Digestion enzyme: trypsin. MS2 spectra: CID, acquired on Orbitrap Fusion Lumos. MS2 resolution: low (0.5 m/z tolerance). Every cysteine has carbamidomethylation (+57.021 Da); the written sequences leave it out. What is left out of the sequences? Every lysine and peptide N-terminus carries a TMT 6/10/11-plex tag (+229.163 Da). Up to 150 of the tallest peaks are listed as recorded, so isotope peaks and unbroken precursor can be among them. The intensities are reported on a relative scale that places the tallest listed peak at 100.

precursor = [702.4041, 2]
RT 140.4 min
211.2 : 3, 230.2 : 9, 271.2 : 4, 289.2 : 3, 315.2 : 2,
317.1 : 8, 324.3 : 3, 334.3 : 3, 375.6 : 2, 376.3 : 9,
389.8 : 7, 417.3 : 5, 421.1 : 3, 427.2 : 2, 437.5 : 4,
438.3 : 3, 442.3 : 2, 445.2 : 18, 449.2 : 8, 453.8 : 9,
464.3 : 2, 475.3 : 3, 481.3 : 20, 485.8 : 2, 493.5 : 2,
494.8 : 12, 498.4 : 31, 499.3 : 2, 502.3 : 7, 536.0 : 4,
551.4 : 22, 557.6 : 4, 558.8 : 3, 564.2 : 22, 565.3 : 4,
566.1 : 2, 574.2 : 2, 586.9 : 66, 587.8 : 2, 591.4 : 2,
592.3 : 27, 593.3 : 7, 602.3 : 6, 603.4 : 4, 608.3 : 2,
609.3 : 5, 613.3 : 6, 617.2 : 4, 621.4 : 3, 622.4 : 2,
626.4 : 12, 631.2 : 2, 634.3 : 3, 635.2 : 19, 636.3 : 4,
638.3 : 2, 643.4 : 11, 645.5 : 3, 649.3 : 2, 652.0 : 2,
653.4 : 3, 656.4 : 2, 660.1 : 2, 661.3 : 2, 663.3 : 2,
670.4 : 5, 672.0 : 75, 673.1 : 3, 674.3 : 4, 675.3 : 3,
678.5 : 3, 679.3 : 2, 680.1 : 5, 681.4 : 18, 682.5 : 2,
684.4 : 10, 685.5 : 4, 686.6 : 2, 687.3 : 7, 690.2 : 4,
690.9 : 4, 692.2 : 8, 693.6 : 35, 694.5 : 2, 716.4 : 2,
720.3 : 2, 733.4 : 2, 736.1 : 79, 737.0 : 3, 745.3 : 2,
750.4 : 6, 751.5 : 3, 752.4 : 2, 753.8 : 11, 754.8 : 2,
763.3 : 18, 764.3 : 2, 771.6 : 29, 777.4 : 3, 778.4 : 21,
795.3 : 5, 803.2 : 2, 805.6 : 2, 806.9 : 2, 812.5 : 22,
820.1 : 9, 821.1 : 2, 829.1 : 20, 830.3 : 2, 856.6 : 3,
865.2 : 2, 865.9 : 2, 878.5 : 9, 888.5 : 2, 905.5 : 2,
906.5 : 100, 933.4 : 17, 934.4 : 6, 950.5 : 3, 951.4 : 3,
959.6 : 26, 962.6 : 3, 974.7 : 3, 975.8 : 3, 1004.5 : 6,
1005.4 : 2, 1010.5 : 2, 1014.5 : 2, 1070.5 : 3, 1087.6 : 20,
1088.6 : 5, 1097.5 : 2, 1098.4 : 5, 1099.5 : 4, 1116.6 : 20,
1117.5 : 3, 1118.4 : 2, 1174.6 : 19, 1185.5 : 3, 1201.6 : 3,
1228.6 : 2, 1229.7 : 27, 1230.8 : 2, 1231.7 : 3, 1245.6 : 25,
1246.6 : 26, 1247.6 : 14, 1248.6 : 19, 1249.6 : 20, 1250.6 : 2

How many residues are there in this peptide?
A total of 9 residues.

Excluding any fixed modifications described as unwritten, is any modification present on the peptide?
Negative.

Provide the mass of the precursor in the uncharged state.
1402.794 Da, found by subtracting 1.00728 from the m/z and multiplying the difference by 2.

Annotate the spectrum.
b5 906.5, precursor-H2O^2 693.6, y4 498.4, b8 1229.7, b3 592.3, y7 959.6, a3 564.2, y6 812.5, b4 778.4, b7 1116.6, y4-NH3 481.3, y8 1087.6, b2 445.2, y5 626.4, a5 878.5, b1 317.1, b3 M+1 593.3, a2 417.3, y5-NH3 609.3, y2-NH3 271.2, b7 M+1 1117.5, a1 289.2, y8-NH3 1070.5, b5-H2O 888.5, b2-H2O 427.2, b8 M+1 1230.8, y4 M+1 499.3

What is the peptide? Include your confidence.
1. SQFWQPLLR | 0.99

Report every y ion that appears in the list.
y4, y5, y6, y7 and y8.

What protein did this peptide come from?
Ribosomal biogenesis protein LAS1L (LAS1L, Q9Y4W2), residues 379 to 387.